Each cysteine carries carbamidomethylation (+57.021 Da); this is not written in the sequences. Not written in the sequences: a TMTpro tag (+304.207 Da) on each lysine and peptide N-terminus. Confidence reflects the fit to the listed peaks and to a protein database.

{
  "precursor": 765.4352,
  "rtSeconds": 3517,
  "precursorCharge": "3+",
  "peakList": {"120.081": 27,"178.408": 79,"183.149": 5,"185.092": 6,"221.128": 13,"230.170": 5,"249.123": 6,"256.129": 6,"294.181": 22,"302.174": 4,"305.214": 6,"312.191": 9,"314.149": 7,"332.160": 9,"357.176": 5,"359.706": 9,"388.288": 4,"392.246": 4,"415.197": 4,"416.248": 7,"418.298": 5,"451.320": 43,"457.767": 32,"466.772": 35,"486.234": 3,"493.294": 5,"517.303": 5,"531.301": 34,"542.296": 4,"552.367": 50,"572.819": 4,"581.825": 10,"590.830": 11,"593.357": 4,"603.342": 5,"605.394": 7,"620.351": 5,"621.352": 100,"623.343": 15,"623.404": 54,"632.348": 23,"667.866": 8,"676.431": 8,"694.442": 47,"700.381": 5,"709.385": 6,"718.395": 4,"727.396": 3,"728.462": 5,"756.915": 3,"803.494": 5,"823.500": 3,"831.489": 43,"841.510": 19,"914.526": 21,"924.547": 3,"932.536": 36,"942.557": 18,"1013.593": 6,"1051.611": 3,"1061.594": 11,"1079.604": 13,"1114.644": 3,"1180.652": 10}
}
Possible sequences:
1. STQPLTFTTATFAATK (99%)
Modified residues: only the fixed ones
Elemental formula: C92[13C]14H170N20[15N]4O31
Calculated monoisotopic mass: 2293.2815 Da
Precursor error: +1.0 ppm
Share of listed intensity explained: 62%
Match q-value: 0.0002
From protein: Protein Tob1 (TOB1, P50616)
Residues the ladder does not order: P4-L5
Ion assignments:
| m/z | ion |
|---|---|
| 120.081 | immonium F |
| 221.128 | int TF-CO |
| 249.123 | int TF |
| 294.181 | int PLT-H2O |
| 305.214 | intact tag |
| 312.191 | int PLT |
| 392.246 | b1 |
| 451.320 | y1 |
| 493.294 | b2 |
| 552.367 | y2 |
| 593.357 | a3 |
| 603.342 | b3-H2O |
| 605.394 | y3-H2O |
| 621.352 | b3 |
| 623.404 | y3 |
| 676.431 | y4-H2O |
| 694.442 | y4 |
| 803.494 | a5 |
| 823.500 | y5-H2O |
| 831.489 | b5 |
| 841.510 | y5 |
| 914.526 | b6-H2O |
| 924.547 | y6-H2O |
| 932.536 | b6 |
| 942.557 | y6 |
| 1013.593 | y7 |
| 1051.611 | a7 |
| 1061.594 | b7-H2O |
| 1079.604 | b7 |
| 1114.644 | y8 |
| 1180.652 | b8 |

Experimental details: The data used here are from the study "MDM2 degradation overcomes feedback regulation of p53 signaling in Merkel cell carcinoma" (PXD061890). The sample under study is from Homo sapiens. enzyme=trypsin. The instrument in this experiment was Orbitrap Fusion Lumos; ions were fragmented by HCD.